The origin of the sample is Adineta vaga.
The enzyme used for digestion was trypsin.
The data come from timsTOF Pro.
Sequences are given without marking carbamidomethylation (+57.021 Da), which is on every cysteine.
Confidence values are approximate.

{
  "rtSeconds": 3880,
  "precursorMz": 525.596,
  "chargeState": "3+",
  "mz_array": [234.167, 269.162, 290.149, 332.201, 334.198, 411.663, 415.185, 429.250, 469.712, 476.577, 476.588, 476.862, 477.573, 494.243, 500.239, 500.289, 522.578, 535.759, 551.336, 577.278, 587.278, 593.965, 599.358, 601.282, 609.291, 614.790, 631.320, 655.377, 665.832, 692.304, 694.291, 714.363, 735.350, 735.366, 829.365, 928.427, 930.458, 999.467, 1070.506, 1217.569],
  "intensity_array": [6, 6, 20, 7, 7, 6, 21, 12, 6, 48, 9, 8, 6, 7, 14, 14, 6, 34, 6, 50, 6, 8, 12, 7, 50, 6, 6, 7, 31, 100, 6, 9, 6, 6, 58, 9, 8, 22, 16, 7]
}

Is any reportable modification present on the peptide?
Nope.

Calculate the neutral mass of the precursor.
Neutral mass: 1573.766 Da; formula: (m/z − 1.00728) × 3.

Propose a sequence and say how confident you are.
1. FPLFAAVHDICER (very strong, 99%)

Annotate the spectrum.
* 290.15 = internal FAA
* 415.19 = y6++
* 429.25 = internal PLFA
* 476.58 = y12+++
* 500.24 = y8++
* 500.29 = internal PLFAA
* 535.76 = y9++
* 577.28 = y4
* 599.36 = internal PLFAAV
* 609.29 = y10++
* 665.83 = y11++
* 692.30 = y5
* 714.36 = y12++
* 829.37 = y6
* 928.43 = y7
* 999.47 = y8
* 1070.51 = y9
* 1217.57 = y10